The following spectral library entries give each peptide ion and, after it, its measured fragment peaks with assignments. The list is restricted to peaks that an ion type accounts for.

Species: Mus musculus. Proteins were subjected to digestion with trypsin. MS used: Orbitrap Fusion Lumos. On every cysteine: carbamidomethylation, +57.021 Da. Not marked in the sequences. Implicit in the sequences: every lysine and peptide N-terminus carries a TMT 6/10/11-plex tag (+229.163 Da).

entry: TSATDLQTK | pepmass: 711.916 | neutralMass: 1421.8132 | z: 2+
       m/z    rel_int      label
  1092.611          9         y8
  1047.553          5         b8
  1029.542          2     b8-H2O
  1005.578          5         y7
   946.506         16         b7
   934.543          7         y6
   928.494          2     b7-H2O
   918.511          4         a7
   833.495          8         y5
   818.448         15         b6
   800.440          1     b6-H2O
   790.453          3         a6
   718.468         28         y4
   705.363         71         b5
   702.910          5 precursor-H2O++
   687.352          4     b5-H2O
   605.383         15         y3
   590.336          8         b4
   588.357          6     y3-NH3
   587.372          2     y3-H2O
   572.325          2     b4-H2O
   562.341          4         a4
   489.288         13         b3
   477.325         25         y2
   471.277          2     b3-H2O
   461.293          7         a3
   418.251         17         b2
   417.253          2       y5++
   400.239          3     b2-H2O
   390.256          6         a2
   376.277         28         y1
   375.152          2 internal-SATD
   331.219         19         b1
   303.224         13         a1
   230.171        100 intact tag
   159.077          1 internal-SA
$$$$
Probability correct: 99%

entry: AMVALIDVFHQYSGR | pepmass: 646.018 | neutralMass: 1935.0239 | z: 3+
       m/z    rel_int      label
  1222.607          4   y10 iso1
  1221.604          3        y10
  1108.519         11         y9
  1042.620          4         b8
   993.492          8         y8
   943.550         39         b7
   894.424         18         y7
   877.399          2     y7-NH3
   828.524          8         b6
   809.445          3      b12++
   747.356         29         y6
   730.330          3     y6-NH3
   715.439         54         b5
   687.444          6         a5
   610.296         33         y5
   602.355        100         b4
   593.270          9     y5-NH3
   592.286          7     y5-H2O
   574.360          5         a4
   531.318         53         b3
   503.323         10         a3
   482.237         21         y4
   465.210          2     y4-NH3
   447.716          2       y7++
   432.249         34         b2
   429.189          2 internal-HQY
   413.194          7 internal-FHQ
   404.254          5         a2
   384.204          3 internal-VFH
   374.181         11       y6++
   342.203          4 internal-LID
   319.173          8         y3
   302.147          4     y3-NH3
   301.208         17         b1
   292.130          2 internal-QY
   285.135         12 internal-FH
   273.213          5         a1
   266.125         12 internal-HQ
   264.135          4 internal-QY-CO
   257.140          4 internal-FH-CO
   232.141          4         y2
   230.171         24 intact tag
   229.119          6 internal-ID
   215.114          3     y2-NH3
   175.119          9         y1
   158.093          8     y1-NH3
   136.076          3      Imm-Y
   120.081         25      Imm-F
$$$$
Probability correct: 99%